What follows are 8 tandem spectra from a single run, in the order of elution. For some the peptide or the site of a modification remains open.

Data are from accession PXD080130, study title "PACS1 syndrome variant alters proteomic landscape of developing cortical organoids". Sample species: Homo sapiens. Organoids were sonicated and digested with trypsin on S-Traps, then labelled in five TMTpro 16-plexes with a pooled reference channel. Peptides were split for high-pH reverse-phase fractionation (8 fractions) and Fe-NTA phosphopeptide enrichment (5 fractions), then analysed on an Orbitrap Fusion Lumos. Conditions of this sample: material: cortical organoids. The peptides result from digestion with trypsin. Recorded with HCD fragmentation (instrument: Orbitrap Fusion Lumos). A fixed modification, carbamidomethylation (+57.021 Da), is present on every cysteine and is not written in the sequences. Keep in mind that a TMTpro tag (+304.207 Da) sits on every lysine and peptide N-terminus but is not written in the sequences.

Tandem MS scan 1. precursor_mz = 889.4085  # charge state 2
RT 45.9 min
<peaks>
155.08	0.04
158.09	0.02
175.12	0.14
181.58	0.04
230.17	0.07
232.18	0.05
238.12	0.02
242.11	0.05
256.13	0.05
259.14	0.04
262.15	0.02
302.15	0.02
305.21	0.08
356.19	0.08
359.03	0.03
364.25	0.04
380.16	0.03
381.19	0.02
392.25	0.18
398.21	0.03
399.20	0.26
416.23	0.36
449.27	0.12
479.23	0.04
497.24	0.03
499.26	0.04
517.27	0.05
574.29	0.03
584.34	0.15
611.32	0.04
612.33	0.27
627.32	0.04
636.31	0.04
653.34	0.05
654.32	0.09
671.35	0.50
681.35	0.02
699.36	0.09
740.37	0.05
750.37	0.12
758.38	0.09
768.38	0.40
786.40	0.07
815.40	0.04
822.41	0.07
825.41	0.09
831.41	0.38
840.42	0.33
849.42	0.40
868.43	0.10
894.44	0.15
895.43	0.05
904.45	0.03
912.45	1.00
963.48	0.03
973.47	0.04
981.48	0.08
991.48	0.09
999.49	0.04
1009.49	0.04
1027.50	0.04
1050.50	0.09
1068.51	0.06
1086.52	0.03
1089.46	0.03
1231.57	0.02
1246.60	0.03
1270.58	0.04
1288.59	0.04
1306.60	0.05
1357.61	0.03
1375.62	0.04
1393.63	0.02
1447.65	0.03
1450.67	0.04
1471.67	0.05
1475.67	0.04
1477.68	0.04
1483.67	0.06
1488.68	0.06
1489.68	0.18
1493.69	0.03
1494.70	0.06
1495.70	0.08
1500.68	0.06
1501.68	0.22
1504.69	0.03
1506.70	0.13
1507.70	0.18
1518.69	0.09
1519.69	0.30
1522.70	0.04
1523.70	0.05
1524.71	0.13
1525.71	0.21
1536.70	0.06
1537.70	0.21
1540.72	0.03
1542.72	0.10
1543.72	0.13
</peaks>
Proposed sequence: SGYSS(ph)PGSPGTPGSR
Estimated confidence: 98%
Mods: phosphorylation on S5
Share of listed intensity explained: 51%
Protein match: Microtubule-associated protein tau (MAPT, P10636)
Taxon: Homo sapiens
Peak labels: 155.08 internal PG; 158.09 y1-17; 175.12 y1; 238.12 internal PGT-18; 242.11 internal PGS; 256.13 internal PGT; 262.15 y2; 302.15 y3-17; 305.21 cleaved tag; 364.25 a1; 392.25 b1; 398.21 y4-18; 399.20 y4-17; 416.23 y4; 449.27 b2; 497.24 internal PGSPGT; 499.26 y5-18; 517.27 y5; 574.29 y6; 584.34 a3; 612.33 b3; 653.34 y7-18; 654.32 y7-17; 671.35 y7; 681.35 b4-18; 699.36 b4; 740.37 y8-18; 758.38 y8; 768.38 b5-98; 815.40 y9; 840.42 prec-98^2+; 894.44 y10-18; 895.43 y10-17; 912.45 y10; 981.48 y11-98; 1009.49 b8-98; 1068.51 y12-98; 1089.46 b8-18; 1231.57 y13-98; 1288.59 y14-98

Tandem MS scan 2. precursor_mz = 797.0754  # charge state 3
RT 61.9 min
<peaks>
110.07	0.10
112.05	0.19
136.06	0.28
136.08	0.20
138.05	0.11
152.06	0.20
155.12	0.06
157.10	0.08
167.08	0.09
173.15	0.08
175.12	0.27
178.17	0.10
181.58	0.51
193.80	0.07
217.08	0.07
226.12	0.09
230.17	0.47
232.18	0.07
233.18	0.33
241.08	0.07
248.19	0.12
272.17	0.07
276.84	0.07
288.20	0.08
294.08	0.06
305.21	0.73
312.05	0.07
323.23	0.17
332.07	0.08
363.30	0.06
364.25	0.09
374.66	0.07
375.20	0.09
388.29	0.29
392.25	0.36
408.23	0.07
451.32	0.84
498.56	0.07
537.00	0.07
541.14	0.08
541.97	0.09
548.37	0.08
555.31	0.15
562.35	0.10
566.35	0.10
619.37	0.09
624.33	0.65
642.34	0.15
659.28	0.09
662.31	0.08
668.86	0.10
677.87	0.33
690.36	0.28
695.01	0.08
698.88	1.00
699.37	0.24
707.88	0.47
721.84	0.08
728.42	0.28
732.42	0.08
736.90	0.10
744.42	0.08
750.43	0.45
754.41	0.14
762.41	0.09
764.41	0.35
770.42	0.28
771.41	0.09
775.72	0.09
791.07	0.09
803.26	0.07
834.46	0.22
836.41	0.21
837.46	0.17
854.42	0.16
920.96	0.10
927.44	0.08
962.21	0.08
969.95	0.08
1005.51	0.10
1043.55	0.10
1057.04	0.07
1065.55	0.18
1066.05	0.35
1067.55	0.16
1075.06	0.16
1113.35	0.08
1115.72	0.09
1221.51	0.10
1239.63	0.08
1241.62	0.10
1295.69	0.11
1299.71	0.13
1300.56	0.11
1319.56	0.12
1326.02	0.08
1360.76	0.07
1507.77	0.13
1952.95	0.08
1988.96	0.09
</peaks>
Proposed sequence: SYS(ph)PDGKESPSDK
Estimated confidence: 85%
Alternatives: SYSPDGKES(ph)PSDK [10%]
Localization is not certain.
Mods: phosphorylation on S3
Share of listed intensity explained: 32%
Protein match: Matrin-3 (MATR3, P43243)
Taxon: Homo sapiens
Peak labels (top candidate): 136.08 imm Y; 305.21 cleaved tag; 364.25 a1; 392.25 b1; 451.32 y1; 555.31 b2; 566.35 y2; 619.37 internal GKE; 624.33 b3-98; 728.42 y8^2+; 732.42 y4-18; 750.43 y4; 764.41 prec-98^3+; 771.41 b9-98^2+; 791.07 prec-18^3+; 834.46 y10^2+; 836.41 b5-98; 837.46 y5; 920.96 b12-98^2+; 969.95 b12^2+

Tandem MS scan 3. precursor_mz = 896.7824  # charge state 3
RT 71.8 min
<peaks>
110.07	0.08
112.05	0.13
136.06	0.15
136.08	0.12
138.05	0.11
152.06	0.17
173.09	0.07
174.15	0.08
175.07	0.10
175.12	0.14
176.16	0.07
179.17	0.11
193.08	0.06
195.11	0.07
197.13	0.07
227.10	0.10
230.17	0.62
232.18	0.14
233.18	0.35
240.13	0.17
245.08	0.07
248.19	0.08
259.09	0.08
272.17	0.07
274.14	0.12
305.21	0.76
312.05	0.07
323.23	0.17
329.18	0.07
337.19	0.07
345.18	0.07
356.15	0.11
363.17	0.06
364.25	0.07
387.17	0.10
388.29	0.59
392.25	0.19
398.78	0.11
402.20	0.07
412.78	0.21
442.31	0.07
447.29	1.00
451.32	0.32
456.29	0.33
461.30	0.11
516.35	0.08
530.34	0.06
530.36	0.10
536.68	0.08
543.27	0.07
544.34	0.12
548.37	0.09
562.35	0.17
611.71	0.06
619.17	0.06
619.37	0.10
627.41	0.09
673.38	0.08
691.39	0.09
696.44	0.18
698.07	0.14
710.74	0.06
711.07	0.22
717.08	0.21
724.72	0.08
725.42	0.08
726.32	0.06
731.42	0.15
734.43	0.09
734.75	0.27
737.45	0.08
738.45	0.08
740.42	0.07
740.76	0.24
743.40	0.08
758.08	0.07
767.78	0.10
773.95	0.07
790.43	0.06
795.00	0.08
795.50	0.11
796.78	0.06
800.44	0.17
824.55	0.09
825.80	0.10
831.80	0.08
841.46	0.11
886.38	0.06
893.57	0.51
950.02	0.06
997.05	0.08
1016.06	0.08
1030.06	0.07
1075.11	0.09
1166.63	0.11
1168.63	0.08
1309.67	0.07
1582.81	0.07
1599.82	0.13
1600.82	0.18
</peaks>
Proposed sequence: SKS(ph)PPKS(ph)PEEEGAVSS
Estimated confidence: 80%
Alternatives: SKS(ph)PPKSPEEEGAVS(ph)S [5%]
Localization is not certain.
Protein match: Serine/arginine-rich splicing factor 2 (SRSF2, Q01130)
Taxon: Homo sapiens
Peak labels (top candidate): 175.07 y2-18; 193.08 y2; 274.14 y3-18; 305.21 cleaved tag; 345.18 y4-18; 356.15 internal PEE; 364.25 a1; 392.25 b1; 402.20 y5-18; 412.78 b2^2+; 447.29 b3-98^2+; 544.34 b5-98^2+; 627.41 internal PPK; 824.55 b2; 886.38 y9-18; 893.57 b3-98; 1168.63 b5-17; 1599.82 y13-98; 1600.82 y13-98 13C

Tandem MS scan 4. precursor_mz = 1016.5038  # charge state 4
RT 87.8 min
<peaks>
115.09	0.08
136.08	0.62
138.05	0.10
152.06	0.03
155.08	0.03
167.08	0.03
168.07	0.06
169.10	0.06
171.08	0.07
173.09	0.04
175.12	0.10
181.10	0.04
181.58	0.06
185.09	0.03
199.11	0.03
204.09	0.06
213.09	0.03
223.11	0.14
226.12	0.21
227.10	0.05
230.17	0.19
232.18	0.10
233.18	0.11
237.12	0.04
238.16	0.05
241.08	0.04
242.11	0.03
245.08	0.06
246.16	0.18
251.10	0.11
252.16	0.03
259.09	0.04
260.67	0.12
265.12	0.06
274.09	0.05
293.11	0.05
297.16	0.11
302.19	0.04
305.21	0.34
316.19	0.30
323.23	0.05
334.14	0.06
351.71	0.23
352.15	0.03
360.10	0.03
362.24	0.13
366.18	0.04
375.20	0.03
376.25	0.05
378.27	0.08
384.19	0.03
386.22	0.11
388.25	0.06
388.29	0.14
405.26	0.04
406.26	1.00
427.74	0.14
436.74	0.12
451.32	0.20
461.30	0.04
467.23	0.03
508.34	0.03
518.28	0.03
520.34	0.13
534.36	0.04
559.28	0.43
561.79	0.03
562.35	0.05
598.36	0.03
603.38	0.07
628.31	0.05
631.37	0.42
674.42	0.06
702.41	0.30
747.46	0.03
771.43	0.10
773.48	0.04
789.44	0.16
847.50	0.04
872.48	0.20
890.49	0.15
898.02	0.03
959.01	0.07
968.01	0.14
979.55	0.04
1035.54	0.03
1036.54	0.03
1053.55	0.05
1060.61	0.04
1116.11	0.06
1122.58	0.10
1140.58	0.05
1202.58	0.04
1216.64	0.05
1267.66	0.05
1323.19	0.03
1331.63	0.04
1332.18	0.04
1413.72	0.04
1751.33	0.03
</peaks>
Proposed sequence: TPQASTYSYETSDLCYTAEKKS(ph)PSEAR
Estimated confidence: 98%
Mods: phosphorylation on S22
Share of listed intensity explained: 58%
Protein match: Microtubule-associated protein 1B (MAP1B, P46821)
Taxon: Homo sapiens
Peak labels: 136.08 imm Y; 155.08 internal TA-18; 167.08 internal PS-18; 173.09 internal TA; 175.12 y1; 185.09 internal PS; 223.11 y4-17^2+; 226.12 internal PQ; 237.12 internal TY-28; 246.16 y2; 251.10 internal YS; 265.12 internal TY; 293.11 internal YE; 297.16 internal PQA; 305.21 cleaved tag; 334.14 internal STY-18; 352.15 internal STY; 375.20 y3; 378.27 a1; 384.19 internal PQAS; 406.26 b1; 534.36 internal EK-28; 559.28 y5; 562.35 internal EK; 603.38 a3; 628.31 y6-98; 631.37 b3; 674.42 a4; 702.41 b4; 771.43 b5-18; 789.44 b5; 872.48 b6-18; 890.49 b6; 1035.54 b7-18; 1036.54 b7-18 13C; 1053.55 b7; 1060.61 y7-98; 1122.58 b8-18; 1140.58 b8; 1216.64 y16-98^2+

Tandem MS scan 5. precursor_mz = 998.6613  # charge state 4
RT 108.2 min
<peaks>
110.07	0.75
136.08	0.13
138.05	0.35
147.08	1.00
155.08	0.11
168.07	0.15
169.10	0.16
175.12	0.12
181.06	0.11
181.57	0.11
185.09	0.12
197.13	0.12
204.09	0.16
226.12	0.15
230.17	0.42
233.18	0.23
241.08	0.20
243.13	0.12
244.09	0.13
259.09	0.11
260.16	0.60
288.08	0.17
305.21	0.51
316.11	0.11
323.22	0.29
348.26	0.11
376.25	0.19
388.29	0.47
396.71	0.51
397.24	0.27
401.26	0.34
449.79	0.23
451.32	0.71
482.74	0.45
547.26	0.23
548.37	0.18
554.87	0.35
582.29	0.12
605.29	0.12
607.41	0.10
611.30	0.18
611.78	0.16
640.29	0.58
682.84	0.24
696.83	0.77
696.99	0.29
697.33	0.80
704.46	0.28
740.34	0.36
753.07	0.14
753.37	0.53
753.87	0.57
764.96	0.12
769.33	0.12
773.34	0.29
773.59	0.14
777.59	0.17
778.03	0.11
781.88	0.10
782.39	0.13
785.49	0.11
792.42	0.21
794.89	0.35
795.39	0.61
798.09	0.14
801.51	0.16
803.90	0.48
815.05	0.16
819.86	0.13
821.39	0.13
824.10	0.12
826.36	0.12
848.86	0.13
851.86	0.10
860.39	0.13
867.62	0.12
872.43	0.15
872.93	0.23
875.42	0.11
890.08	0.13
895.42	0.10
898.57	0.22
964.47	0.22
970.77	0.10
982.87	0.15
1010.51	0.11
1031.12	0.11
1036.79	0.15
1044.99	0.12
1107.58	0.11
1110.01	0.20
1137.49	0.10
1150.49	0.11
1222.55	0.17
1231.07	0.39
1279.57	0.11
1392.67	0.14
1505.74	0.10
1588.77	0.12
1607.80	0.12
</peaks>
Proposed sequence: TRDDGDEEGLLTHSEEELEHS(ph)QDT(ph)DADDGALQ
Estimated confidence: 65%
Alternatives: TRDDGDEEGLLTHS(ph)EEELEHS(ph)QDTDADDGALQ [15%]; TRDDGDEEGLLTHS(ph)EEELEHSQDT(ph)DADDGALQ [5%]
Localization is not certain.
Protein match: RNA-binding protein Raly (RALY, Q9UKM9)
Taxon: Homo sapiens
Peak labels (top candidate): 110.07 imm H; 147.08 y1; 243.13 y2-17; 244.09 internal DGA; 260.16 y2; 288.08 internal DDG; 305.21 cleaved tag; 316.11 internal EEG; 396.71 b4^2+; 482.74 b6^2+; 547.26 b7^2+; 611.78 b8^2+; 640.29 b9^2+; 696.83 b10^2+; 696.99 b16^3+; 697.33 b10^2+ 13C; 753.37 b11^2+; 753.87 b11^2+ 13C; 792.42 b4; 794.89 b12-18^2+; 795.39 b12-18^2+ 13C; 803.90 b12^2+; 872.43 b13^2+; 872.93 b13^2+ 13C; 964.47 b6; 1044.99 b16^2+; 1222.55 b8; 1279.57 b9; 1392.67 b10; 1505.74 b11; 1588.77 b12-18

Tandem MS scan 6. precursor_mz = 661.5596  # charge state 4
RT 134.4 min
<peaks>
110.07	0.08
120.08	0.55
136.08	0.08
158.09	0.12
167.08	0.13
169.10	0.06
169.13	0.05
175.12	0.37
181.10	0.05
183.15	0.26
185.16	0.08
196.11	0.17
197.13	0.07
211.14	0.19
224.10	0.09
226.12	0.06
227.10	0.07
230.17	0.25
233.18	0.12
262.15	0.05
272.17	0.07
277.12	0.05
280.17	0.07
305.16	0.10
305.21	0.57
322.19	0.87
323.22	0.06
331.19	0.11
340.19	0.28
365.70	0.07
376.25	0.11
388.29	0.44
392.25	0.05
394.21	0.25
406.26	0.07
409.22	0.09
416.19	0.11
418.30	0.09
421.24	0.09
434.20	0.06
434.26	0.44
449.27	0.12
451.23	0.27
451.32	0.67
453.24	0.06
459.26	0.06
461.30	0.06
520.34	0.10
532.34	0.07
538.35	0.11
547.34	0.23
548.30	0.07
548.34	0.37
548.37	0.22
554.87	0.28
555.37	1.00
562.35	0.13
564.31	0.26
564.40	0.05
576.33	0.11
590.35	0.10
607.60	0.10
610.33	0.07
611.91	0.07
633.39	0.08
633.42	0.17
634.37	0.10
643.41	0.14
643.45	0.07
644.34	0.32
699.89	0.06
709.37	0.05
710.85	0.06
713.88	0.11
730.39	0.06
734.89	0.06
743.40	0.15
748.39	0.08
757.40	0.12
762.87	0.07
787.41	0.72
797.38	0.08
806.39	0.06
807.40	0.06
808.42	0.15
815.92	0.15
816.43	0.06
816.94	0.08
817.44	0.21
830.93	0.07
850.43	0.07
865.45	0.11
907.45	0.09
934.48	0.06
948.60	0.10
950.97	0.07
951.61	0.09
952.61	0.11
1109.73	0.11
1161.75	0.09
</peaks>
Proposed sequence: ELSNS(ph)PLRENSFGS(ph)PLEFR
Estimated confidence: 95%
Alternatives: ELS(ph)NSPLRENSFGS(ph)PLEFR [5%]
Localization is not certain.
Mods: phosphorylation on S5 and phosphorylation on S14
Share of listed intensity explained: 44%
Protein match: Serine/arginine repetitive matrix protein 2 (SRRM2, Q9UQ35)
Taxon: Homo sapiens
Peak labels (top candidate): 120.08 imm F; 158.09 y1-17; 175.12 y1; 226.12 y3^2+; 305.16 y2-17; 305.21 cleaved tag; 322.19 y2; 331.19 y5^2+; 340.19 internal PLE; 365.70 y6-98^2+; 394.21 y7-98^2+; 406.26 a1; 434.20 y3-17; 434.26 b1; 451.23 y3; 547.34 b2; 564.31 y4; 610.33 internal PLREN; 634.37 b3; 644.34 y5-17; 710.85 y12-98^2+; 713.88 b10-98^2+; 730.39 y6-98; 757.40 b11-98^2+; 762.87 b10^2+; 787.41 y7-98; 797.38 b11-18^2+; 806.39 b11^2+; 815.92 y14-98^2+; 817.44 b5-98; 830.93 b12-98^2+; 934.48 y8-98

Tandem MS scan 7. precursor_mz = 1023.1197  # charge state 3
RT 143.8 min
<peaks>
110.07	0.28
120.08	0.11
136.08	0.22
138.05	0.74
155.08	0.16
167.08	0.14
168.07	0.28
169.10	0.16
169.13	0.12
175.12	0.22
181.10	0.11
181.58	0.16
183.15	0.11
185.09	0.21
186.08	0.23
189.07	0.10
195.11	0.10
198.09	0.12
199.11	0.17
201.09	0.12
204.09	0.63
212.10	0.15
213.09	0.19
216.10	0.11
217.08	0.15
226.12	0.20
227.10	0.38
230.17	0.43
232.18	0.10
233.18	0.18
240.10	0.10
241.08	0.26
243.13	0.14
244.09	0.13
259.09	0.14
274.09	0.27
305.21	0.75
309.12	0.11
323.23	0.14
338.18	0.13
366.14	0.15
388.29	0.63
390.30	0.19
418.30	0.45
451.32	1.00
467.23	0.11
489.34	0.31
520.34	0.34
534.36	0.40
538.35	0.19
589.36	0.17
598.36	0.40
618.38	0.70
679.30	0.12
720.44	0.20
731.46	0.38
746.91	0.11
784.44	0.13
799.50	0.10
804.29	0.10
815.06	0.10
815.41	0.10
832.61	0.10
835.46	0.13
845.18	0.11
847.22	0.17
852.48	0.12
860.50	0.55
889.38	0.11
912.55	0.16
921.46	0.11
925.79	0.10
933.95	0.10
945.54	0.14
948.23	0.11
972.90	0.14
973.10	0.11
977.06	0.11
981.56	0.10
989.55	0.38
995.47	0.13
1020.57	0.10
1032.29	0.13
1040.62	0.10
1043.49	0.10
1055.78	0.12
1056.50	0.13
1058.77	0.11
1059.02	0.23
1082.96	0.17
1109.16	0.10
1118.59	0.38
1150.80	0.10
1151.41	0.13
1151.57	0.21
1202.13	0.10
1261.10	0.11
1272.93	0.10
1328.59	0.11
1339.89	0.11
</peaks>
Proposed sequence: IAELEEEQS(ph)QGSTTNS(ph)DWM(ox)K
Estimated confidence: 20%
Alternatives: IAELEEEQSQGS(ph)TTNS(ph)DWM(ox)K [15%]; IAELEEEQSQGST(ph)TNS(ph)DWM(ox)K [10%]; IAELEEEQSQGSTT(ph)NS(ph)DWM(ox)K [10%]
Localization is not certain.
Peak labels (top candidate): 305.21 cleaved tag; 390.30 a1; 418.30 b1; 451.32 y1; 489.34 b2; 534.36 y2-64; 598.36 y2; 618.38 b3; 720.44 y3-64; 731.46 b4; 784.44 y3; 835.46 y4-64; 860.50 b5; 989.55 b6; 1118.59 b7

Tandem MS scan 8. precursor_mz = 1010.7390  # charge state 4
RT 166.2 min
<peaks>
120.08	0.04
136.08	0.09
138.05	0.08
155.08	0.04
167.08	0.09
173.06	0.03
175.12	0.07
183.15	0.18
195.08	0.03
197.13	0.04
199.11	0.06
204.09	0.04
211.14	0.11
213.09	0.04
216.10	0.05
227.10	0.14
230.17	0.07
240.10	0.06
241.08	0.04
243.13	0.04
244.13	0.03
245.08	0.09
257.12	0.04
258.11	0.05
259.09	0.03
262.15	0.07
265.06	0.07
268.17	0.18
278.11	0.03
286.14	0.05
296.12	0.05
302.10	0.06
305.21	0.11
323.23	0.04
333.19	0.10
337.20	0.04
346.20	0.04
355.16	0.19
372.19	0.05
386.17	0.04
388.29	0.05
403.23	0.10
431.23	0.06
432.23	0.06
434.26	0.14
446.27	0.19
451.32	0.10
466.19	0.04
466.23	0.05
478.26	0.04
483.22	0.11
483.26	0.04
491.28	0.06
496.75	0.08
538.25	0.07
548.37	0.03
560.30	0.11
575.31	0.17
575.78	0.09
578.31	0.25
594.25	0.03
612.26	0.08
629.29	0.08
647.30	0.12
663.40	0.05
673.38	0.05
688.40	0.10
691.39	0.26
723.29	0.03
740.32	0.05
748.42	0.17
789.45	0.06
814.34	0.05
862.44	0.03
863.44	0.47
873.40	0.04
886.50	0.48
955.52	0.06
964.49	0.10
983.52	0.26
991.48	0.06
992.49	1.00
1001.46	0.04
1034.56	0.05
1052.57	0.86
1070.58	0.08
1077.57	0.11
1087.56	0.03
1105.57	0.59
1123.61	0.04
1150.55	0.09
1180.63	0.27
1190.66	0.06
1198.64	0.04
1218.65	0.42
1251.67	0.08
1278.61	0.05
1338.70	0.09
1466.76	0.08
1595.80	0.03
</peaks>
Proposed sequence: EGSLGDELLPLGYSEPEQQEGASAGAPS(ph)PTLELASR
Estimated confidence: 99%
Mods: phosphorylation on S28
Share of listed intensity explained: 80%
Protein match: BTB/POZ domain-containing protein KCTD12 (KCTD12, Q96CX2)
Taxon: Homo sapiens
Peak labels: 136.08 imm Y; 173.06 internal GD; 175.12 y1; 183.15 internal LP-28; 199.11 internal PT; 211.14 internal LP; 216.10 internal GAS; 227.10 internal EP; 240.10 internal EQ-18; 243.13 internal EL; 245.08 internal DE; 257.12 internal QQ; 258.11 internal EQ; 262.15 y2; 265.06 internal PS(ph); 268.17 internal PLG; 286.14 internal LGD; 302.10 internal GDE; 305.21 cleaved tag; 333.19 y3; 355.16 internal PEQ; 386.17 internal EQQ; 431.23 internal PLGY; 434.26 b1; 446.27 y4; 478.26 y9-98^2+; 483.22 internal PEQQ; 491.28 b2; 560.30 b3-18; 575.31 y5; 575.78 y10^2+; 578.31 b3; 612.26 internal PEQQE; 647.30 internal PLGYSE; 663.40 a4; 673.38 b4-18; 688.40 y6; 691.39 b4; 748.42 b5; 789.45 y7; 862.44 y18-98^2+; 863.44 b6; 886.50 y8; 955.52 y9-98; 964.49 a7; 992.49 b7; 1052.57 y10-98; 1077.57 a8; 1087.56 b8-18; 1105.57 b8; 1123.61 y11-98; 1150.55 y10; 1180.63 y12-98; 1190.66 a9; 1218.65 b9; 1251.67 y13-98; 1278.61 y12; 1338.70 y14-98; 1466.76 y16-98; 1595.80 y17-98